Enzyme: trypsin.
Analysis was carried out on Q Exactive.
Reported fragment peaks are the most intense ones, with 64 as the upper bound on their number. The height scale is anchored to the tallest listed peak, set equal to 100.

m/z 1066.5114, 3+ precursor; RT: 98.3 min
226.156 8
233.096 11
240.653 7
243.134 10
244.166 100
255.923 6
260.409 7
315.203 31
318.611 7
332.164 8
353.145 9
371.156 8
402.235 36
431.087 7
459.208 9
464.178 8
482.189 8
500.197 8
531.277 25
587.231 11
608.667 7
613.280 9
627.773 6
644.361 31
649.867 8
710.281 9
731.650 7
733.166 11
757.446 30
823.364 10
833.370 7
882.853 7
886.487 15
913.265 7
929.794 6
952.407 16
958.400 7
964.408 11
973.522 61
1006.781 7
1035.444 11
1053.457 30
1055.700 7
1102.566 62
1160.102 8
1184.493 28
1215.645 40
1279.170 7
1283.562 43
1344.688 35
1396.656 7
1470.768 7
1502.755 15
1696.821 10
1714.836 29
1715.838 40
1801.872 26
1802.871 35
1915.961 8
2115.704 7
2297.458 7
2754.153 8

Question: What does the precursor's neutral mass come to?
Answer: (m/z − 1.00728) × 3 = 3196.512 Da.

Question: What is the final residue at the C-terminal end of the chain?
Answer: Lysine, i.e. K.

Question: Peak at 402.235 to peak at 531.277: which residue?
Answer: The residue mass of glutamate (E) is 129.043, which matches the gap of 129.042.

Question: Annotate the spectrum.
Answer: 244.166: y2 +PK; 315.203: y3 +A; 402.235: y4 +S; 531.277: y5 +E; 644.361: y6 +I; 757.446: y7 +I; 886.487: y8 +E; 973.522: y9 +S; 1102.566: y10 +E; 1215.645: y11 +L; 1344.688: y12 +E; 1502.755: y14 +GT; 1714.836: y16 +PD; 1801.872: y17 +S; 710.281: b6; 823.364: b7 +L; 952.407: b8 +E; 1053.457: b9 +T; 1184.493: b10 +M; 1283.562: b11 +V; 1396.656: b12 +I; 226.156: y2-H2O; 1696.821: y16-H2O; 332.164: b3-NH3; 1035.444: b9-H2O; 233.096: int TM; 243.134: int LE; 371.156: int PDGT; 459.208: int DLET; 500.197: int PDGTE; 613.280: int PDGTEL; 1715.838: y16 M+1; 1802.871: y17 M+1

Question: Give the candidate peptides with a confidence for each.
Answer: GYKMDDLETMVISPDGTELESEIIESAPK [secure]

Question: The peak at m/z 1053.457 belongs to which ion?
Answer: m/z 1053.457 is identified as b9, representing the first 9 residues (GYKMDDLET), charge 1+.

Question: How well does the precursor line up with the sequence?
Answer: The calculated value is m/z 1066.5087, and the resulting error is +2.5 ppm.